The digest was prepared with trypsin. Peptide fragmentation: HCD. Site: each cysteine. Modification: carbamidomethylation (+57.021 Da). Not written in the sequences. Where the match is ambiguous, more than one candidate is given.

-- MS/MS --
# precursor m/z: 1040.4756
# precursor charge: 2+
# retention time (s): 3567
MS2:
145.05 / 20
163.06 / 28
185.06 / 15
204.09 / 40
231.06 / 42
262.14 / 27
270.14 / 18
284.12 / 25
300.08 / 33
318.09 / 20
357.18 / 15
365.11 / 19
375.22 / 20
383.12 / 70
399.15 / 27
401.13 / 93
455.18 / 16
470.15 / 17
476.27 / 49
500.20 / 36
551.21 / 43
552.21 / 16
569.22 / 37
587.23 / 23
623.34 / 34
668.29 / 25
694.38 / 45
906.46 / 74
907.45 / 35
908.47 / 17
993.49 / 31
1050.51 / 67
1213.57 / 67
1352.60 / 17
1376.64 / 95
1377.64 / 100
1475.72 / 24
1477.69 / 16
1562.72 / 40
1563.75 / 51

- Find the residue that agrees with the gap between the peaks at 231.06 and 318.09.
  The interval measures 87.03 and matches serine (S), residue mass 87.03.

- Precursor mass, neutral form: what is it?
  Take the m/z, subtract 1.00728, multiply what remains by 2, and you get 2078.937 Da.

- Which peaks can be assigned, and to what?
  231.06: b2, 262.14: y2, 284.12: internal PDA, 300.08: b3-H2O, 318.09: b3, 375.22: y3, 401.13: b4-H2O, 476.27: y4, 500.20: b5-H2O, 587.23: b6-H2O, 623.34: y5, 694.38: y6, 906.46: y8, 993.49: y9, 1050.51: y10, 1213.57: y11, 1376.64: y12, 1377.64: y12 isotope, 1475.72: y13, 1562.72: y14

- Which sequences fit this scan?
  DDSTVSVYYGSPDAFTLDK
ID confidence: confident, 99%

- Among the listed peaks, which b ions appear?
  b2 and b3.

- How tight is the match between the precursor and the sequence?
  That is an error of +2.2 ppm, since the calculated m/z is 1040.4733.

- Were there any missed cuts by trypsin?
  None.

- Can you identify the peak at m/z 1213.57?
  m/z 1213.57 represents y11, namely the last 11 residues (YGSPDAFTLDK), charge 1+.